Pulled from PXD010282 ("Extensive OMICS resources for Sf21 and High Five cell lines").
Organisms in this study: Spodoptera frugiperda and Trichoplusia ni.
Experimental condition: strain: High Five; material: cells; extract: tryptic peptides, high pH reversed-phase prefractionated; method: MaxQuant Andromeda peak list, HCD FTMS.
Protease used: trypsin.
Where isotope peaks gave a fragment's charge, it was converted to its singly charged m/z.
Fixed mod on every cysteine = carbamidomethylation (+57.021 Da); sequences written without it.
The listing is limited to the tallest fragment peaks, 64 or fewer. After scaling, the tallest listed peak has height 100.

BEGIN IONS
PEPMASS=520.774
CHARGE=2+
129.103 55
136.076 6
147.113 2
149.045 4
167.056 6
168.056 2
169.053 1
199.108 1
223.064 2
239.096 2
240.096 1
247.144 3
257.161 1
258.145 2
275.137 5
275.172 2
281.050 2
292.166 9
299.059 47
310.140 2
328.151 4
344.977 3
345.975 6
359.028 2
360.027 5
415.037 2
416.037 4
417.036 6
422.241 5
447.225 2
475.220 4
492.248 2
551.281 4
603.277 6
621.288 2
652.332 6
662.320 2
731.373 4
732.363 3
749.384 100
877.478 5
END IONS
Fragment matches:
- 147.113: y1 +K
- 275.172: y2 +Q
- 422.241: y3 +F
- 551.281: y4 +E
- 652.332: y5 +T
- 749.384: y6 +P
- 877.478: y7 +K
- 292.166: b2 +YK
- 129.103: y1-H2O
- 257.161: y2-H2O
- 258.145: y2-NH3
- 731.373: y6-H2O
- 732.363: y6-NH3
- 275.137: b2-NH3
- 199.108: internal-PT
- 310.140: internal-PTE-H2O
- 328.151: internal-PTE
- 475.220: internal-PTEF
- 603.277: internal-PTEFQ
- 136.076: immonium Y
Peptide: YKPTEFQK
Est. probability: 99%
Competing matches: none
Mods: none | Formula: C49H73N11O14 | Calculated monoisotopic mass: 1039.5338 Da | Share of listed intensity explained: 68% | Backbone bonds with an ion: 7 of 7 | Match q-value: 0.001